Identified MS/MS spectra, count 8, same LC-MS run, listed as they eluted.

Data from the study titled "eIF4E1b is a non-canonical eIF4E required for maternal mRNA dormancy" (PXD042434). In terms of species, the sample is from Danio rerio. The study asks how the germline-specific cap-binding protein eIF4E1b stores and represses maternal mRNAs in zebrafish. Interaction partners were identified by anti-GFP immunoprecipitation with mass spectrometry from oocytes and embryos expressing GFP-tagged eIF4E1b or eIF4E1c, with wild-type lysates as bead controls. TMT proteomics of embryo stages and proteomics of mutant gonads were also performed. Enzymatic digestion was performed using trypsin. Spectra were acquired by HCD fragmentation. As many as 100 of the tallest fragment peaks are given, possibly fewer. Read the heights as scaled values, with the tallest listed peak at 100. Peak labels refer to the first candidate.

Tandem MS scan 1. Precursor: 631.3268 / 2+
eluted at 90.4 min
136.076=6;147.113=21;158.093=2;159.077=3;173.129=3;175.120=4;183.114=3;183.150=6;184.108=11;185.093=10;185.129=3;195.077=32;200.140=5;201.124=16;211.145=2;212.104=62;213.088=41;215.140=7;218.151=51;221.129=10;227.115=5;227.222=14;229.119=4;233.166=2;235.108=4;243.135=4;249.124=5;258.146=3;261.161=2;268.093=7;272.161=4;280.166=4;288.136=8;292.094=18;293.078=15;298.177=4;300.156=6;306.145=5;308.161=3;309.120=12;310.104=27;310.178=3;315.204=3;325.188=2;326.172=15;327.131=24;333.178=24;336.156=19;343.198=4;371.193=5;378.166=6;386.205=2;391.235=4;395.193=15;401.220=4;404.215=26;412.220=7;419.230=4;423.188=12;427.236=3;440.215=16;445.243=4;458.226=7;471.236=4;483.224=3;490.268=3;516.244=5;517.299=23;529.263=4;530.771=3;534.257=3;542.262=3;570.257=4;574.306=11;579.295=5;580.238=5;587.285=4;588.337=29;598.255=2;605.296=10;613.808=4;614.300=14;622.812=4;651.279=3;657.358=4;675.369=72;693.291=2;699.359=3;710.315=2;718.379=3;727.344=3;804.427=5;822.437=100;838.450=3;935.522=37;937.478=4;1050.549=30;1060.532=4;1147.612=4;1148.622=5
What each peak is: 147.113 = y1+ +K; 218.151 = y2+ +A; 333.178 = y3+ +D; 404.215 = y4+ +A; 517.299 = y5+ +L; 588.337 = y6+ +A; 675.369 = y7+ +S; 822.437 = y8+ +F; 935.522 = y9+ +I; 1050.549 = y10+ +D; 1147.612 = y11+ +P; 574.306 = y11++; 212.104 = b2+ +NP; 327.131 = b3+ +D; 440.215 = b4+ +I; 587.285 = b5+ +F; 200.140 = y2-H2O+; 201.124 = y2-NH3+; 386.205 = y4-H2O+; 657.358 = y7-H2O+; 804.427 = y8-H2O+; 195.077 = b2-NH3+; 309.120 = b3-H2O+; 310.104 = b3-NH3+; 423.188 = b4-NH3+; 570.257 = b5-NH3+; 727.344 = b7-H2O+; 184.108 = a2+; 412.220 = a4+; 622.812 = parent-NH3++; 159.077 = SA internal; 185.093 = PD-CO internal; 185.129 = AL internal; 213.088 = PD internal; 229.119 = DI internal; 233.166 = IF-CO internal; 235.108 = FS internal; 261.161 = IF internal; 272.161 = SAL internal; 288.136 = FSA-H2O internal; 300.156 = LAD internal; 306.145 = FSA internal; 326.172 = PDI internal; 343.198 = SALA internal; 371.193 = ALAD internal; 419.230 = IFSA internal; 1148.622 = y11+ M+1
Top candidate: NPDIFSALADAK
P(correct): 0.99
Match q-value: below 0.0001
Residues the ladder does not order: none

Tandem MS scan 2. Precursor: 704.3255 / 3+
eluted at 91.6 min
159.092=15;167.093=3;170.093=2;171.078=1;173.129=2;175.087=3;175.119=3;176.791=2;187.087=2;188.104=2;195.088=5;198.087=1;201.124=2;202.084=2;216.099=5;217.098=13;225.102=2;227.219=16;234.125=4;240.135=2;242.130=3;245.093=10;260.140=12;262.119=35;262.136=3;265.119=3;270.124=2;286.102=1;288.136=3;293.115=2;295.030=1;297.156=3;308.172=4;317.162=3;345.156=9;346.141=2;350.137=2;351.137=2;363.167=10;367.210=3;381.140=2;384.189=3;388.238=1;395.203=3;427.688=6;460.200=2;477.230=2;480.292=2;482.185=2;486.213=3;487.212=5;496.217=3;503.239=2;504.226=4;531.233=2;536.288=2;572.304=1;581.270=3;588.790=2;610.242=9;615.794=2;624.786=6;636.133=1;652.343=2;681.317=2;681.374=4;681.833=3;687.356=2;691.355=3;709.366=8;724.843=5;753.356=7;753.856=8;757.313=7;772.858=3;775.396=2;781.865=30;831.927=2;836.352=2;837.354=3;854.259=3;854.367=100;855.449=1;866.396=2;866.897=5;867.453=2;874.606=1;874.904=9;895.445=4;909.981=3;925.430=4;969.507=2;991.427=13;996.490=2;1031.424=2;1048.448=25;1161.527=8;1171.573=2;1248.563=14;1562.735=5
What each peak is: 175.119 = y1+ +R; 381.140 = y3+ +GC[+45.9877]; 482.185 = y4+ +T; 610.242 = y6+ +GA; 757.313 = y7+ +F; 854.367 = y8+ +P; 427.688 = y8++; 991.427 = y9+ +H; 496.217 = y9++; 1048.448 = y10+ +G; 1161.527 = y11+ +L; 581.270 = y11++; 1248.563 = y12+ +S; 624.786 = y12++; 724.843 = y14++ +SL; 753.356 = y15++ +G; 1562.735 = y16+ +G; 781.865 = y16++; 874.904 = y17++ +W; 925.430 = y18++ +T; 262.119 = b2+ +FN; 363.167 = b3+ +T; 836.352 = y8-H2O+; 487.212 = y9-H2O++; 1031.424 = y10-NH3+; 772.858 = y16-H2O++; 866.396 = y17-NH3++; 245.093 = b2-NH3+; 345.156 = b3-H2O+; 346.141 = b3-NH3+; 531.233 = b4-H2O+; 234.125 = a2+; 167.093 = GH-CO internal; 173.129 = SL-CO internal; 188.104 = NT-CO internal; 195.088 = GH internal; 198.087 = NT-H2O internal; 201.124 = SL internal; 202.084 = GGS internal; 216.099 = NT internal; 260.140 = TW-CO internal; 270.124 = TW-H2O internal; 288.136 = TW internal; 308.172 = LGH internal; 395.203 = SLGH internal; 159.092 = imm. W; 753.856 = y15++ M+1
Top candidate: FNTWGGSLSLGHPFGATGC[+45.9877]R
P(correct): 0.90

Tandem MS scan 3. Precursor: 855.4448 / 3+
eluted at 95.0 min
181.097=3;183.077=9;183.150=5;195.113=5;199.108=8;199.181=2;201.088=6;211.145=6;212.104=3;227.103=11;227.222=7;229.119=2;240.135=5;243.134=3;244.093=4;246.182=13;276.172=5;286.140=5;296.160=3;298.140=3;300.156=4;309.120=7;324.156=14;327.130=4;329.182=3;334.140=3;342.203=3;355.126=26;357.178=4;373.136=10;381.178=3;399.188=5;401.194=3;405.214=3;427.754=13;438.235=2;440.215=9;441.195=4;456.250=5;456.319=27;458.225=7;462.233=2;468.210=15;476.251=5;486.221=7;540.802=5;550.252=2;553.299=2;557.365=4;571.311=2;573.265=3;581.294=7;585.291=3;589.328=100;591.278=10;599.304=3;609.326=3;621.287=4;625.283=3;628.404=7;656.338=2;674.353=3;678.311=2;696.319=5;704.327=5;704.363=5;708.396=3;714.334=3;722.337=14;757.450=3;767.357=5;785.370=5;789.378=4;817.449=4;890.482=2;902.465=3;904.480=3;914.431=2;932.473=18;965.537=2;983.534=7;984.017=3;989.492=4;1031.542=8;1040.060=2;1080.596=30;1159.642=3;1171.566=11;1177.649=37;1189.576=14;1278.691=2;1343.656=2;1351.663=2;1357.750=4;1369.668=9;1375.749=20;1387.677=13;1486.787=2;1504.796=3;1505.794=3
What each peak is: 246.182 = y2+ +VK; 456.319 = y4+ +PI; 557.365 = y5+ +T; 628.404 = y6+ +A; 757.450 = y7+ +E; 427.754 = y8++ +P; 983.534 = y9+ +E; 1080.596 = y10+ +P; 540.802 = y10++; 1177.649 = y11+ +P; 589.328 = y11++; 1278.691 = y12+ +T; 1375.749 = y13+ +P; 1504.796 = y14+ +E; 890.482 = y16++ +FK; 1040.060 = y19++ +LDA; 201.088 = b2+ +EA; 373.136 = b4+ +GD; 486.221 = b5+ +L; 599.304 = b6+ +L; 714.334 = b7+ +D; 785.370 = b8+ +A; 1189.576 = b11+ +FKE; 1387.677 = b13+ +PT; 965.537 = y9-H2O+; 1159.642 = y11-H2O+; 1357.750 = y13-H2O+; 1486.787 = y14-H2O+; 1031.542 = y19-NH3++; 183.077 = b2-H2O+; 355.126 = b4-H2O+; 468.210 = b5-H2O+; 581.294 = b6-H2O+; 696.319 = b7-H2O+; 767.357 = b8-H2O+; 914.431 = b9-H2O+; 1171.566 = b11-H2O+; 1369.668 = b13-H2O+; 458.225 = a5+; 571.311 = a6+; 181.097 = PT-H2O internal; 183.150 = PI-CO internal; 195.113 = PP internal; 199.108 = PT internal; 211.145 = PI internal; 227.103 = EP internal; 229.119 = DL internal; 244.093 = AGD internal; 276.172 = FK internal; 286.140 = GDL internal; 296.160 = PTP internal; 298.140 = PEA internal; 300.156 = LDA internal; 324.156 = PPE internal; 334.140 = DAF internal; 342.203 = DLL internal; 357.178 = AGDL internal; 399.188 = PEAT internal; 405.214 = FKE internal; 456.250 = KEPT internal; 462.233 = DAFK internal; 476.251 = AFKE internal; 550.252 = PPEPE internal; 609.326 = PEATPI internal; 621.287 = PPEPEA internal; 625.283 = PEPEAT internal; 1505.794 = y14+ M+1
Top candidate: EAGDLLDAFKEPTPPEPEATPIVK
P(correct): 0.99
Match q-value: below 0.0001
Residues the ladder does not order: E1-A2, G3-D4, F9-K10, P21-I22, V23-K24

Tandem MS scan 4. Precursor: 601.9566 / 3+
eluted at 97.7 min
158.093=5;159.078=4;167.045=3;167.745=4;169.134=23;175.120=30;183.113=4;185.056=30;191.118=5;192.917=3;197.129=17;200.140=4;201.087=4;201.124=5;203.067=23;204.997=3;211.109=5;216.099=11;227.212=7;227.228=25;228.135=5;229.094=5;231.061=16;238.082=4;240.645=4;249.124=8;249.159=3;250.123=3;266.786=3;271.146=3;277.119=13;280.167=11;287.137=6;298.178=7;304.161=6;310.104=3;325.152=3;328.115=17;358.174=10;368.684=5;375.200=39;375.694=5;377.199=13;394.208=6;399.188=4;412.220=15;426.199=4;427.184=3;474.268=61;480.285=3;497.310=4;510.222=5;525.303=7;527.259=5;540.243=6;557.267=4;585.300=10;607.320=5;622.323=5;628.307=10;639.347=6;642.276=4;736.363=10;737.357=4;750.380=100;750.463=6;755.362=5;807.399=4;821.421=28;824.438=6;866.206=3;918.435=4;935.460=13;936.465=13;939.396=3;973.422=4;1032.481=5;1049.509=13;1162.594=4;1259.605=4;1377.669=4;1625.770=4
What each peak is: 175.120 = y1+ +R; 304.161 = y2+ +E; 375.200 = y3+ +A; 474.268 = y4+ +V; 750.380 = y6+ +FE; 375.694 = y6++; 821.421 = y7+ +A; 935.460 = y8+ +N; 1049.509 = y9+ +N; 1162.594 = y10+ +L; 1377.669 = y12+ +TN; 231.061 = b2+ +DD; 328.115 = b3+ +P; 427.184 = b4+ +V; 642.276 = b6+ +TN; 755.362 = b7+ +L; 158.093 = y1-NH3+; 287.137 = y2-NH3+; 358.174 = y3-NH3+; 585.300 = y5-H2O+; 918.435 = y8-NH3+; 1032.481 = y9-NH3+; 1259.605 = y11-NH3+; 310.104 = b3-H2O+; 510.222 = b5-H2O+; 737.357 = b7-H2O+; 203.067 = a2+; 399.188 = a4+; 169.134 = PV-CO internal; 183.113 = VT-H2O internal; 197.129 = PV internal; 200.140 = NL-CO internal; 201.087 = AE internal; 201.124 = VT internal; 216.099 = TN internal; 228.135 = NL internal; 229.094 = NN internal; 249.124 = FE-CO internal; 277.119 = FE internal; 280.167 = PVT-H2O internal; 298.178 = PVT internal; 412.220 = PVTN internal; 525.303 = PVTNL internal; 639.347 = PVTNLN internal; 936.465 = y8+ M+1
Top candidate: DDPVTNLNNAFEVAER
P(correct): 0.99
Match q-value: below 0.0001
Residues the ladder does not order: T5-N6, F11-E12

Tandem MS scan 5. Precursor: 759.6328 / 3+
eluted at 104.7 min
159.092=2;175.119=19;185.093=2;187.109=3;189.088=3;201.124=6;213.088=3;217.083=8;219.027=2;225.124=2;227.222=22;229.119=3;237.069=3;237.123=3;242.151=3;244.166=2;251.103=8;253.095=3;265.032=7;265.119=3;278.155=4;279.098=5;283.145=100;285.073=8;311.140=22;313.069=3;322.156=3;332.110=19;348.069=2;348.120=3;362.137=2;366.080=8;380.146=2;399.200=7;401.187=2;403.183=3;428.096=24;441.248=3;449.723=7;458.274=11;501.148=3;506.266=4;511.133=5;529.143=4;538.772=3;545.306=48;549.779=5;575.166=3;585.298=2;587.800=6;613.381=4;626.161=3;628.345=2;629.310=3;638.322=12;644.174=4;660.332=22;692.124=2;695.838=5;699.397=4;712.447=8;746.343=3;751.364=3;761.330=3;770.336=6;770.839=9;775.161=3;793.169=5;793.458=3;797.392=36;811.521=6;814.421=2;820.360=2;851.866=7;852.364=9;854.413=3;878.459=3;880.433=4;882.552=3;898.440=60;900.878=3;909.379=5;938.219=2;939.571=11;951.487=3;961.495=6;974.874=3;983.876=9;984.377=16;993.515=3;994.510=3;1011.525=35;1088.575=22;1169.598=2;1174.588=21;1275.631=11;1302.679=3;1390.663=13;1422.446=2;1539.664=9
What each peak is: 175.119 = y1+ +R; 458.274 = y4+ +PSV; 545.306 = y5+ +S; 660.332 = y6+ +D; 797.392 = y7+ +H; 399.200 = y7++; 898.440 = y8+ +T; 449.723 = y8++; 1011.525 = y9+ +L; 506.266 = y9++; 1174.588 = y10+ +Y; 587.800 = y10++; 1275.631 = y11+ +T; 638.322 = y11++; 1390.663 = y12+ +D; 695.838 = y12++; 1539.664 = y13+ +C[+45.9877]; 770.336 = y13++; 851.866 = y14++ +Y; 909.379 = y15++ +D; 983.876 = y16++ +C[+45.9877]; 311.140 = b2+ +FY; 575.166 = b4+ +C[+45.9877]D; 441.248 = y4-NH3+; 322.156 = y6-NH3++; 880.433 = y8-H2O+; 993.515 = y9-H2O+; 761.330 = y13-H2O++; 974.874 = y16-H2O++; 283.145 = a2+; 185.093 = SP internal; 187.109 = SV internal; 189.088 = DT-CO internal; 217.083 = DT internal; 237.123 = TY-CO internal; 251.103 = DY-CO internal; 253.095 = HD internal; 265.032 = C[+45.9877]D internal; 265.119 = TY internal; 279.098 = DY internal; 285.073 = YC[+45.9877]-CO internal; 313.069 = YC[+45.9877] internal; 348.069 = C[+45.9877]DT-H2O internal; 362.137 = DTY-H2O internal; 366.080 = C[+45.9877]DT internal; 380.146 = DTY internal; 428.096 = YC[+45.9877]D internal; 529.143 = YC[+45.9877]DT internal; 770.839 = y13++ M+1; 852.364 = y14++ M+1; 984.377 = y16++ M+1; 994.510 = y9-H2O+ M+1
Top candidate: FYC[+45.9877]DYC[+45.9877]DTYLTHDSPSVR
P(correct): 0.90

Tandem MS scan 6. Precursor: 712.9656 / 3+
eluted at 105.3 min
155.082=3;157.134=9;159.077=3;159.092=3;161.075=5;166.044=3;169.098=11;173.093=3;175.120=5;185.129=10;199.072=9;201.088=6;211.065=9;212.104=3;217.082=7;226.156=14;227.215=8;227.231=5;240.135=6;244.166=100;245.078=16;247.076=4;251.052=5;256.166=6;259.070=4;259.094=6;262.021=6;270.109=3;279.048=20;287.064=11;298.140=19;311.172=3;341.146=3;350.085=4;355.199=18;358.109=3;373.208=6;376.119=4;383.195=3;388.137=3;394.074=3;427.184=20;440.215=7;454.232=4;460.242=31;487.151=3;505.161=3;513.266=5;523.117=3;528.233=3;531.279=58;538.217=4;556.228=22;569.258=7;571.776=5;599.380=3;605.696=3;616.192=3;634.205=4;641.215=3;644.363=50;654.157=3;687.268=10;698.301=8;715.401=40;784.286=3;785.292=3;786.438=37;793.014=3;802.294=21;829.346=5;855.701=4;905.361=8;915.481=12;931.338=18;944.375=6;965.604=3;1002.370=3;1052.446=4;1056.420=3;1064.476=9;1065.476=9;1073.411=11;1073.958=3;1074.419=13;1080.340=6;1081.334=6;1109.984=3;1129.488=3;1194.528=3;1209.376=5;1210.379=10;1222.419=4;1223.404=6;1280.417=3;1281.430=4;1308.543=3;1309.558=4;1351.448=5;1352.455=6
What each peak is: 244.166 = y2+ +PK; 373.208 = y3+ +E; 460.242 = y4+ +S; 531.279 = y5+ +A; 644.363 = y6+ +L; 715.401 = y7+ +A; 786.438 = y8+ +A; 915.481 = y9+ +E; 1064.476 = y10+ +C[+45.9877]; 1308.543 = y12+ +DE; 240.135 = b3+ +AAP; 311.172 = b4+ +A; 440.215 = b5+ +E; 569.258 = b6+ +E; 698.301 = b7+ +E; 829.346 = b8+ +M; 944.375 = b9+ +D; 1073.411 = b10+ +E; 1222.419 = b11+ +C[+45.9877]; 1351.448 = b12+ +E; 226.156 = y2-H2O+; 355.199 = y3-H2O+; 513.266 = y5-H2O+; 157.134 = AL-CO internal; 159.077 = AS internal; 169.098 = AP internal; 173.093 = AE-CO internal; 185.129 = AL internal; 199.072 = SE-H2O internal; 201.088 = AE internal; 217.082 = SE internal; 245.078 = DE internal; 247.076 = MD internal; 251.052 = EC[+45.9877]-CO internal; 256.166 = AAL internal; 259.094 = EE internal; 279.048 = EC[+45.9877] internal; 298.140 = PAE internal; 350.085 = C[+45.9877]EA internal; 358.109 = EMD-H2O internal; 376.119 = EMD internal; 388.137 = EEE internal; 394.074 = DEC[+45.9877] internal; 427.184 = PAEE internal; 505.161 = EEMD internal; 523.117 = DEC[+45.9877]E internal; 556.228 = PAEEE internal; 687.268 = PAEEEM internal; 1065.476 = y10+ M+1; 1074.419 = b10+ M+1; 1352.455 = b12+ M+1
Top candidate: AAPAEEEMDEC[+45.9877]EAALASEPK
P(correct): 0.90

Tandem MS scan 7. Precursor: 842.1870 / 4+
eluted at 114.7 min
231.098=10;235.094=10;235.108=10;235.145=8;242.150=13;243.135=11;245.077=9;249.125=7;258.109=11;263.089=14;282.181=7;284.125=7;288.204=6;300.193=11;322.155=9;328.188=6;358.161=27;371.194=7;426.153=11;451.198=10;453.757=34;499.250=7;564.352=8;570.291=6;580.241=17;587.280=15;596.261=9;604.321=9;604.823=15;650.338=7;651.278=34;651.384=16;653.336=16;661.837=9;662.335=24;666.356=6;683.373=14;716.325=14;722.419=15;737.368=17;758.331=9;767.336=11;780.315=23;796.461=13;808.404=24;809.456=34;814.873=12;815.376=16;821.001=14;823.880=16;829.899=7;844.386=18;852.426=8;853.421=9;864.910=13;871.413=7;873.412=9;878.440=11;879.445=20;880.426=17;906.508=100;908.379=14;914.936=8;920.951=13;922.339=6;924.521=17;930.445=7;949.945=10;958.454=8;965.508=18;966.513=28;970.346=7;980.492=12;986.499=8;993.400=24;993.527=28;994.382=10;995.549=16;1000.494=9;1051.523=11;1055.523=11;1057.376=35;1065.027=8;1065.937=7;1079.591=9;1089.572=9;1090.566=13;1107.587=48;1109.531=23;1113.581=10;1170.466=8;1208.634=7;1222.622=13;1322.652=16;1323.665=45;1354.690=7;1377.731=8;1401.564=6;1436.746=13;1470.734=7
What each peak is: 288.204 = y2+ +LR; 564.352 = y4+ +YI; 651.384 = y5+ +S; 722.419 = y6+ +A; 809.456 = y7+ +S; 906.508 = y8+ +P; 453.757 = y8++; 1107.587 = y10+ +NS; 1323.665 = y24++; 300.193 = b3+ +VLS; 829.899 = b15++; 873.412 = b16++ +S; 986.499 = b18++ +LI; 1322.652 = b25++; 1089.572 = y10-H2O+; 1090.566 = y10-NH3+; 282.181 = b3-H2O+; 920.951 = b17-H2O++
Top candidate: VLSFSSVSDVHSHFESLISSINSPSASYILR
P(correct): 0.90
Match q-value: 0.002
Residues the ladder does not order: V1-S3, F4-V7, S8-E15, S19-I21, N22-S23, Y28-I29, L30-R31

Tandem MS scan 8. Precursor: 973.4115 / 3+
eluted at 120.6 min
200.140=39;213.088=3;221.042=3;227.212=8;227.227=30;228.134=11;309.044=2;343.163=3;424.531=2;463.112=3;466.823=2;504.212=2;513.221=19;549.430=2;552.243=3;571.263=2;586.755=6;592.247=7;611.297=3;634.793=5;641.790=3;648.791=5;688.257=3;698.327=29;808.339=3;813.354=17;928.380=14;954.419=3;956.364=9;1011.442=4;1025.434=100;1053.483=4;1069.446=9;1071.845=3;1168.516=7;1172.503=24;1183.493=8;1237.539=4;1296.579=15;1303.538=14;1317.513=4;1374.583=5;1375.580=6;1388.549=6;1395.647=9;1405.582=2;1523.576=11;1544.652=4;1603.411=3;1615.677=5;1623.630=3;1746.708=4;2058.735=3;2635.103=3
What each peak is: 611.297 = y4+; 698.327 = y5+ +S; 813.354 = y6+ +D; 928.380 = y7+ +D; 1025.434 = y8+ +P; 513.221 = y8++; 1172.503 = y9+ +F; 586.755 = y9++; 1303.538 = y10+ +M; 1374.583 = y11+ +A; 1523.576 = y12+ +C[+45.9877]; 228.134 = b2+ +NI; 343.163 = b3+ +D; 1011.442 = b9+; 1183.493 = b11+ +GD; 592.247 = b11++; 1296.579 = b12+ +L; 648.791 = b12++; 1395.647 = b13+ +V; 1544.652 = b14+ +C[+45.9877]; 1615.677 = b15+ +A; 808.339 = b15++; 1746.708 = b16+ +M; 504.212 = y8-H2O++; 200.140 = a2+; 213.088 = PD internal; 221.042 = C[+45.9877]A internal; 688.257 = PDDSSW internal; 1375.580 = y11+ M+1
Top candidate: NIDSSDIHEGDLVC[+45.9877]AMFPDDSSWYR
P(correct): 0.90